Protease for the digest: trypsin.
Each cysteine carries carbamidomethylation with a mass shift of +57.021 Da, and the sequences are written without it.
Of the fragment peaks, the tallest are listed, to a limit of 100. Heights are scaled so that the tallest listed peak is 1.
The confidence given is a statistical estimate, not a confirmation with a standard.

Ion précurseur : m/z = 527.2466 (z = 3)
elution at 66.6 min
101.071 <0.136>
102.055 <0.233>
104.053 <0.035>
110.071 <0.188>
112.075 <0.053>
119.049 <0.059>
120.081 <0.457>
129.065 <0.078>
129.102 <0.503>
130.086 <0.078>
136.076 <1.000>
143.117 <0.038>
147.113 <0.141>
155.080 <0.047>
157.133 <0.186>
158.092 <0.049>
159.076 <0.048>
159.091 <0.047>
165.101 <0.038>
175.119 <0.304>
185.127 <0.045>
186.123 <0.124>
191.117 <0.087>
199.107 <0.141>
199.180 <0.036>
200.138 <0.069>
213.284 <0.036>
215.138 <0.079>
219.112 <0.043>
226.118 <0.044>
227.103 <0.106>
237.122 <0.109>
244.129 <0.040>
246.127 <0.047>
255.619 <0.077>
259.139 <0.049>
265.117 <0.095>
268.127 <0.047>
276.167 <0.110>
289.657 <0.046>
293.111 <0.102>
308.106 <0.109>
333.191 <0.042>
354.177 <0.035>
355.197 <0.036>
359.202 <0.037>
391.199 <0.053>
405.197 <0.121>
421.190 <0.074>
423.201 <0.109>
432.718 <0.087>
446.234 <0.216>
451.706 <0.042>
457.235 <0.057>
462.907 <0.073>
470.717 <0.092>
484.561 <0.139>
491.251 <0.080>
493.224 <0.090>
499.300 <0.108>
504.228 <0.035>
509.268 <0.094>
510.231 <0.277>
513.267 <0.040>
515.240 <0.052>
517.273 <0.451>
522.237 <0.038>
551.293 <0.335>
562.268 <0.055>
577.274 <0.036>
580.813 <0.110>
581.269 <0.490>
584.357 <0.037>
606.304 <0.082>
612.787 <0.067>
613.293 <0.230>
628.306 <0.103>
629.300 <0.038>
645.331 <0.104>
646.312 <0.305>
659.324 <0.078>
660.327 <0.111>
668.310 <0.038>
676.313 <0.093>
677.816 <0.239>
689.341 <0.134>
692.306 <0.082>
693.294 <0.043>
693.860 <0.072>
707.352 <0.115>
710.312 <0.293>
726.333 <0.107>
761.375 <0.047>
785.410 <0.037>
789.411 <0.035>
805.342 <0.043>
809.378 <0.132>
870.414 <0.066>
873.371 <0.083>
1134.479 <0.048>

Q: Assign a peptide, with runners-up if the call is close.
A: GKFCLTYEASM(ox)TR (firm)

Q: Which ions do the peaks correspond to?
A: 136.076 imm. Y, 581.269 y5, 120.081 imm. F, 517.273 y5-CH4SO, 646.312 y6-CH4SO, 175.119 y1, 710.312 y6, 510.231 y4, 102.055 imm. E, 446.234 y4-CH4SO, 689.341 b6-H2O, 809.378 y7-CH4SO, 186.123 b2, 707.352 b6, 276.167 y2, 423.201 y3, 493.224 b4, 873.371 y7, 692.306 y6-H2O, 606.304 b5, 255.619 y4++, 421.190 int(FCL), 870.414 b7, 158.092 y1-NH3, 259.139 y2-NH3, 333.191 b3, 522.237 int(FCLT), 359.202 y3-CH4SO, 104.053 imm. M, 354.177 b6++